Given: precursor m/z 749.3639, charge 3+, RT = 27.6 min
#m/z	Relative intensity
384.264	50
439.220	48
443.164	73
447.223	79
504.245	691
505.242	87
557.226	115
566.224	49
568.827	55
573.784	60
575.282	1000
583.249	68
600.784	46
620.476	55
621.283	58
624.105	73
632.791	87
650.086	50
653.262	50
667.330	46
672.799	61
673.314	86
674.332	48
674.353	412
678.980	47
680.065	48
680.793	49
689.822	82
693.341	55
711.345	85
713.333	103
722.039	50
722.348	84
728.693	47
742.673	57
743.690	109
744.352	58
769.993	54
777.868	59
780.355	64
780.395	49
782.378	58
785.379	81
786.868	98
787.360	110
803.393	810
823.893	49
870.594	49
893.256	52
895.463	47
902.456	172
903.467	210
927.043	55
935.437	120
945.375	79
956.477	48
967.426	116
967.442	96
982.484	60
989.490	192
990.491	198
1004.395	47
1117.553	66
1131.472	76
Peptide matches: {"ALKPPC(cam)DLSM(ox)QSVEVAGSGGAR": "high"}
Chemical formula: C92H156N28O33S2
Calculated monoisotopic mass: 2245.0831 Da
Mass error: -5.9 ppm
Residues the ladder does not order: A1-K3, P4-D7, S18-R22
Marked peaks: 439.22 (b8-H2O++) | 447.22 (y5) | 504.25 (y6) | 575.28 (y7) | 583.25 (internal PPC(cam)DL) | 632.79 (y13++) | 672.80 (b12++) | 674.35 (y8) | 713.33 (b13-H2O++) | 722.35 (b13++) | 743.69 (prec-NH3+++) | 777.87 (b14-H2O++) | 782.38 (b7) | 785.38 (y9-H2O) | 786.87 (b14++) | 803.39 (y9) | 895.46 (b8) | 902.46 (y10) | 935.44 (b18-NH3++) | 967.44 (y19++) | 982.48 (b9) | 989.49 (y11) | 990.49 (y11 iso1) | 1117.55 (y12)

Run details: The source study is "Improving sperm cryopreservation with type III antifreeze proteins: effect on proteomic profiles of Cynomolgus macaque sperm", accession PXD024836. Experimental condition: organism: Macaca fascicularis; material: sperm. The digesting enzyme was trypsin. Measured on timsTOF Pro.